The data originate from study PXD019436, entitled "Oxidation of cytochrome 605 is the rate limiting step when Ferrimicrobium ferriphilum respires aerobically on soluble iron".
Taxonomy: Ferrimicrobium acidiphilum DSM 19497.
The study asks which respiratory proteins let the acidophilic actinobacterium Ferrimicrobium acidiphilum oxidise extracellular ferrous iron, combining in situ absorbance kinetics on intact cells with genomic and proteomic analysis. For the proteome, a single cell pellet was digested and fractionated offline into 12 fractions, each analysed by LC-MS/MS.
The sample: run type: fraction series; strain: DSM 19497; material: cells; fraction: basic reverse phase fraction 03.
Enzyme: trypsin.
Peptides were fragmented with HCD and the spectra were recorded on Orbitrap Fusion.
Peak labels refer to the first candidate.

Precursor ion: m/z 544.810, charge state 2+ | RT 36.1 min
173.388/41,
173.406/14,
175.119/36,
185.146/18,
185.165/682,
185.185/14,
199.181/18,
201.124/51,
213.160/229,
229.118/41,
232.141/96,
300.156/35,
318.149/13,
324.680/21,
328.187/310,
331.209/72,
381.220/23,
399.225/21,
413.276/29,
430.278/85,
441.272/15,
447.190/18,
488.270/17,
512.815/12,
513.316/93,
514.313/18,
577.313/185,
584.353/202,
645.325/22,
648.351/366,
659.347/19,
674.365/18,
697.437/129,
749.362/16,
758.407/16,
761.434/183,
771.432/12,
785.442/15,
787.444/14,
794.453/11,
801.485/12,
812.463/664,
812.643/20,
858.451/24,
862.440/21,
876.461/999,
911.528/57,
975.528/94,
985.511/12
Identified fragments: 175.119 (y1+ +R); 232.141 (y2+ +G); 331.209 (y3+ +V); 430.278 (y4+ +V); 577.313 (y5+ +M[Oxidation]); 648.351 (y6+ +A); 324.680 (y6++); 761.434 (y7+ +L); 381.220 (y7++); 876.461 (y8+ +D); 975.528 (y9+ +V); 488.270 (y9++); 213.160 (b2+ +LV); 328.187 (b3+ +D); 441.272 (b4+ +L); 659.347 (b6+ +AM[Oxidation]); 758.407 (b7+ +V); 513.316 (y5-CH4SO+); 584.353 (y6-CH4SO+); 697.437 (y7-CH4SO+); 812.463 (y8-CH4SO+); 858.451 (y8-H2O+); 911.528 (y9-CH4SO+); 185.165 (a2+); 413.276 (a4+); 512.815 (parent-CH4SO++); 201.124 (DL-CO internal); 229.118 (DL internal); 300.156 (DLA internal); 318.149 (AM[Oxidation]V internal); 399.225 (VDLA internal); 447.190 (DLAM[Oxidation] internal)
Best match: LVDLAM[Oxidation]VVGR [99%]
Matched intensity: 94% | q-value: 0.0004 | From protein: Glyceraldehyde-3-phosphate dehydrogenase 2 (gap2, A0A0D8FX59) | Position in protein: 329-338 | Protein's organism: Ferrimicrobium acidiphilum | Measured neutral mass: 1087.605 Da | Order not fixed by the main ion series: none